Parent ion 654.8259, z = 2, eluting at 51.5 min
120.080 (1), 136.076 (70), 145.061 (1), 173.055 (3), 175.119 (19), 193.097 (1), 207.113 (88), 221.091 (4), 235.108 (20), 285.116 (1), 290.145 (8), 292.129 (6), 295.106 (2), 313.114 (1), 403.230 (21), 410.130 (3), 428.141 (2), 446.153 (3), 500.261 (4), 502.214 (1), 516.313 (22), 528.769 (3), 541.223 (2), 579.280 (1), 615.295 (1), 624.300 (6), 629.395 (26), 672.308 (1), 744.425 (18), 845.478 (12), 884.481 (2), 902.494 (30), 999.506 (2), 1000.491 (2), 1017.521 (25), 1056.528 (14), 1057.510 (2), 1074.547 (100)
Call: AYGN[Deamidated]GTDLIIDR
Confidence: confident, 99%
Close rivals: -
Bonds covered: 10 of 11; From protein: ethanolamine kinase (SMACR_04292, A0A8S9A210); Residues: 91-102; Observed mass: 1307.637 Da; Stretches of unproven order: A1-Y2
Peak assignments:
y(1): 175.119
y(2): 290.145
y(3): 403.230
y(4): 516.313
y(5): 629.395
y(6): 744.425
y(7): 845.478
y(8): 902.494
y(9): 1017.521
y(10): 1074.547
b(2): 235.108
b(3): 292.129
y(8)-H2O: 884.481
y(9)-H2O: 999.506
y(9)-NH3: 1000.491
y(9)-H2O++: 500.261
y(10)-H2O: 1056.528
y(10)-NH3: 1057.510
y(10)-H2O++: 528.769
a(2): 207.113
internal GN[Deamidated]-CO: 145.061
internal GN[Deamidated]: 173.055
internal YG-CO: 193.097
internal YG: 221.091
immonium Y: 136.076

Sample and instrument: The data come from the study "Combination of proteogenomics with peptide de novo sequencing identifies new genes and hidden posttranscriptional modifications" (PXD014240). Sample: Sordaria macrospora. Sample conditions: strain: R19027 (wild type); genotype: wild type; genome: PRJNA391581; material: mycelium; time: 7 days; medium: BMM liquid medium; method: trypsin digestion, pH 8. Protease for the digest: trypsin.